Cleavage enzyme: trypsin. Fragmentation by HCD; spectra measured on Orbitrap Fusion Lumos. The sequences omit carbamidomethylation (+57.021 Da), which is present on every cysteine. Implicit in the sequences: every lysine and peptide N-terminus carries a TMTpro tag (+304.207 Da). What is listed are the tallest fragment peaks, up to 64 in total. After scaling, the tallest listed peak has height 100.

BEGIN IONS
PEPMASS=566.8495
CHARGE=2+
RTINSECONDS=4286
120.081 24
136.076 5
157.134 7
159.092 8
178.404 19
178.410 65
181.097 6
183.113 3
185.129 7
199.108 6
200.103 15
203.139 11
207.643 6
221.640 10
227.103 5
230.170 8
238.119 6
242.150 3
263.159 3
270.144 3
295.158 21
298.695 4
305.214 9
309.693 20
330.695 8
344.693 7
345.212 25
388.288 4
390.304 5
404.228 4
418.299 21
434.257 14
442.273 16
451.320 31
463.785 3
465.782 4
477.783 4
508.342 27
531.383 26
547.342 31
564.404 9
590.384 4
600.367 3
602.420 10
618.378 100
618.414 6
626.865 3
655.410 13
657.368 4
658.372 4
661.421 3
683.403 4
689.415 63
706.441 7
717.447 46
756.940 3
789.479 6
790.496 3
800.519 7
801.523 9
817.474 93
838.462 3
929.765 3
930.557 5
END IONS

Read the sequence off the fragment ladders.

Neutral precursor mass: 1131.684 Da, from m/z 566.8495 at charge 2+.

b-ion ladder, read starting at the N-terminus, from a single proton (1.007):
b1 434.257: +433.250 = E with the terminal +304.21
b2 547.342: +113.085 = L/I
b3 618.378: +71.036 = A
b4 689.415: +71.037 = A
b5 817.474: +128.059 = Q
b6 930.557: +113.083 = L/I
Last b ion to MH+ minus water: 184.12 = possibly A + L/I (order not shown)

Result: ELAAQL{184.12}, incomplete where a mass is shown. L is written for L/I.

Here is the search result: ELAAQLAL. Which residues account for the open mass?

184.12 Da is AL, whose residues add up to 184.121.
Peptide mass: 1131.682 Da (calculated).

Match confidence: 99%
Peak labels:
m/z 203.139: y2
m/z 434.257: b1
m/z 547.342: b2
m/z 618.378: b3
m/z 689.415: b4
m/z 817.474: b5
m/z 930.557: b6
m/z 185.129: y2-H2O
m/z 600.367: b3-H2O
m/z 590.384: a3
m/z 661.421: a4
m/z 789.479: a5
m/z 305.214: tag ion